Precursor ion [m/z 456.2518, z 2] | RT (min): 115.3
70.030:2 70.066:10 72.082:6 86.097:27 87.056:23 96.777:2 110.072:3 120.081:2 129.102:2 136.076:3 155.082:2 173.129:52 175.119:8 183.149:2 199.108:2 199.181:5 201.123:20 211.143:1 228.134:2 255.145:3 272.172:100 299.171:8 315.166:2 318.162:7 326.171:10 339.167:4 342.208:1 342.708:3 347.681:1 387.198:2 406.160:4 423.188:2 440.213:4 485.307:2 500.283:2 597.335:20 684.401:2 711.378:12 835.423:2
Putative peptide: SINPLDPR (confidence 99%)
PTMs: none
Elemental formula: C39H66N12O13
Theoretical neutral mass: 910.4872 Da
Precursor error: +2.0 ppm
Explained intensity: 85%
Bonds covered: 6 of 7
Precursor neutral mass: 910.489 Da
Specificity: one end was not made by the enzyme
Order not fixed by the main ion series: S1-I2
Explained peaks: 70.066: P immonium; 86.097: L/I immonium; 87.056: N immonium; 173.129: a2; 175.119: y1; 183.149: int(PL-CO); 201.123: b2; 211.143: int(PL); 228.134: int(IN); 255.145: y2-NH3; 272.172: y2; 299.171: y5^2; 315.166: b3; 326.171: int(PLD); 347.681: y6-NH3^2; 387.198: y3; 440.213: int(NPLD); 500.283: y4; 597.335: y5; 711.378: y6

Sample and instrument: The enzyme used for digestion was trypsin. Measured on Q Exactive (HCD).